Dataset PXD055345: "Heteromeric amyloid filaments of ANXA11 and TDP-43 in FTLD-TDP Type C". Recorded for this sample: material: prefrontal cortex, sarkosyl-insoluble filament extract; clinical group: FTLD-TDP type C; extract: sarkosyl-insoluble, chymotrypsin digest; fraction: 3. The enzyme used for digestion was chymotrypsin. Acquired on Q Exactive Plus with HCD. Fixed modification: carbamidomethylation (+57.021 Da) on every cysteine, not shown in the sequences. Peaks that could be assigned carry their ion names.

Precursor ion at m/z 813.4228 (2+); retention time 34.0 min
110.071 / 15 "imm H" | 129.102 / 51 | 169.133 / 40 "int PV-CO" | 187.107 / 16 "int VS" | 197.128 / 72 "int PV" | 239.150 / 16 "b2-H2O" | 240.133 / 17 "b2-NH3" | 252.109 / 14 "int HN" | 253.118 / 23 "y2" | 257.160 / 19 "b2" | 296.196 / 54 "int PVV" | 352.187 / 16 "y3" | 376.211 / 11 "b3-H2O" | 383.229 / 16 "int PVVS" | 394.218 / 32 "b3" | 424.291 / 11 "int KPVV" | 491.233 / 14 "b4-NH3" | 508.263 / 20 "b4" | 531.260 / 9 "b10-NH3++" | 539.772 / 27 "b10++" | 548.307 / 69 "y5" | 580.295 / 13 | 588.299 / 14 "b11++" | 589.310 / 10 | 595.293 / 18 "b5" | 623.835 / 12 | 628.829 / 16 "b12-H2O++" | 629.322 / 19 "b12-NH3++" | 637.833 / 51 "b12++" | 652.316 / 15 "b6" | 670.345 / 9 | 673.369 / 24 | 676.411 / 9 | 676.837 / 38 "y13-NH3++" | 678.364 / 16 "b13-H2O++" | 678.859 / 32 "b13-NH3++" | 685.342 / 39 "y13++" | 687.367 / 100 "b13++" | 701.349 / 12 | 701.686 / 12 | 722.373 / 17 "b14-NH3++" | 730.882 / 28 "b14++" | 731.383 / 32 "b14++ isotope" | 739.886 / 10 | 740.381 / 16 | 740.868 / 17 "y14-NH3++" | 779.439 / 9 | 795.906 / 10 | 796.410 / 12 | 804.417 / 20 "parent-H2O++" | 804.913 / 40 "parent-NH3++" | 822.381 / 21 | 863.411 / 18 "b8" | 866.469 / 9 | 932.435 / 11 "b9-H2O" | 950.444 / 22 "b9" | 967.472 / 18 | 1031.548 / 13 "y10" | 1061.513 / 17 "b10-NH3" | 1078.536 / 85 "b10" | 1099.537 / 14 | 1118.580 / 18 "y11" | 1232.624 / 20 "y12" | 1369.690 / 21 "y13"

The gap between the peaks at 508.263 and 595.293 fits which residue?
With a residue mass of 87.032, serine (S) matches the gap of 87.030.

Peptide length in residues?
A total of 15 residues.

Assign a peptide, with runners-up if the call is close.
KQHNSGPNSKPVVSF
How sure: 0.99
Alternatives: none in contention

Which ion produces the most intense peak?
For m/z 687.367, the assignment is b13++: the first 13 residues (KQHNSGPNSKPVV), charge 2+.